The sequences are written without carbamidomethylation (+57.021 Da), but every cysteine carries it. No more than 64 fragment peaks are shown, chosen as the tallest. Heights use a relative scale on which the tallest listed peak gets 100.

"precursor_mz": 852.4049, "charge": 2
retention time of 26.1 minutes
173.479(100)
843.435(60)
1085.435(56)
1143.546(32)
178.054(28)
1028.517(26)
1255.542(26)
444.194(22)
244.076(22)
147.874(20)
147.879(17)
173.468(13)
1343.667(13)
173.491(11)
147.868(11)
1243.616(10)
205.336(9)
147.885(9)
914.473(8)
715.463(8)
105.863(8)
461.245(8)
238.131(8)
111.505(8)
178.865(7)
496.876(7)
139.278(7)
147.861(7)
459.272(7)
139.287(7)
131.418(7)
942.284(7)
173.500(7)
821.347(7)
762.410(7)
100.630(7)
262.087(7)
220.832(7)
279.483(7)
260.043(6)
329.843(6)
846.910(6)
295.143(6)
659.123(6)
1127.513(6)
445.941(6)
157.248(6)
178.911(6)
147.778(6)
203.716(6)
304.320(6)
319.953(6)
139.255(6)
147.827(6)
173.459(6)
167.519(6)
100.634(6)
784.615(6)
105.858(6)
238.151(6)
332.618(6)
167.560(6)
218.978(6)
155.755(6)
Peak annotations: 244.076 = b2-H2O+, 262.087 = b2+, 444.194 = b4-H2O+, 459.272 = y4+, 843.435 = y8+, 914.473 = y9+, 1028.517 = y10+, 1143.546 = y11+, 1343.667 = y13+
Match: CTVTVDNAPASENVAR
Reliability: 90%
Alternative assignments: none close
PTMs: only the fixed ones | Molecular formula: C68H114N22O27S | Calculated monoisotopic mass: 1702.7944 Da | Mass error: +0.5 ppm | Share of listed intensity explained: 25% | Cleavages seen: 7 of 15 | Taxon: Nitratidesulfovibrio vulgaris | Order not shown by the fragments: C1-T2, T4-V5, P9-E12, N13-R16

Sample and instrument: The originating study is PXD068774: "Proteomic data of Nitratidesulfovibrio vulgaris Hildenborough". Organism of origin: Nitratidesulfovibrio vulgaris str. Hildenborough. Sample conditions: strain: Hildenborough DSM 644; material: whole cell pellet; treatment: no sulfamethoxazole; dose: 0 µM; medium: hydrogen, acetate, sulfate; time: day 31, late stationary phase; extract: tryptic digest of crude extract. The protease here was trypsin. The peptide ions were fragmented by HCD; the mass spectrometer was Orbitrap Fusion.